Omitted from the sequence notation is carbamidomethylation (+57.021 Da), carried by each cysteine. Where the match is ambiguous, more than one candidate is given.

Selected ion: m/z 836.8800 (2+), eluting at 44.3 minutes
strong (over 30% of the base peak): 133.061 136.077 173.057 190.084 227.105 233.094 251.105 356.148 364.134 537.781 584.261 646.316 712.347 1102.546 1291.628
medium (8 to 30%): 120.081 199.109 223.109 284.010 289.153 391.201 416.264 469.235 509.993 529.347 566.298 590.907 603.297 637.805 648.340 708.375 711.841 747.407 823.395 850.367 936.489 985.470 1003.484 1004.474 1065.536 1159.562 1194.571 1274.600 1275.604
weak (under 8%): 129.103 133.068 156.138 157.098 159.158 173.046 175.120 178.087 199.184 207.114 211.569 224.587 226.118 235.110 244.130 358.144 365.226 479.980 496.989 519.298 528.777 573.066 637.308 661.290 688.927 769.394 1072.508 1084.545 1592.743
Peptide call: YSMPEELDKGSFVGN
P(correct): 0.90
Calculated mass: 1671.7450 Da | Error: +0.2 ppm | Source protein: Protocadherin gamma-A5 (PCDHGA5, Q9Y5G8) | Residues: 33-47 | Measured neutral mass: 1671.745 Da | Stretches of unproven order: Y1-S2, K9-F12
Ion assignments: y(1) at 133.061 | y(2) at 190.084 | y(3) at 289.153 | y(7) at 708.375 | y(8) at 823.395 | y(9) at 936.489 | y(10) at 1065.536 | y(11) at 1194.571 | y(12) at 1291.628 | y(12)++ at 646.316 | y(13)++ at 711.841 | b(2) at 251.105 | b(7) at 850.367 | y(2)-NH3 at 173.057 | y(12)-NH3 at 1274.600 | y(12)-H2O++ at 637.308 | y(12)-NH3++ at 637.805 | b(2)-H2O at 233.094 | b(3)-H2O at 364.134 | a(2) at 223.109 | VG-CO internal at 129.103 | VG internal at 157.098 | PE-CO internal at 199.109 | SF-CO internal at 207.114 | PE internal at 227.105 | SF internal at 235.110 | DK internal at 244.130 | PEE internal at 356.148 | MPE internal at 358.144 | GSFV internal at 391.201 | PEEL internal at 469.235 | PEELD internal at 584.261 | imm. F at 120.081 | imm. Y at 136.077

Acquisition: Derived from Homo sapiens. Note that fragmentation was by HCD.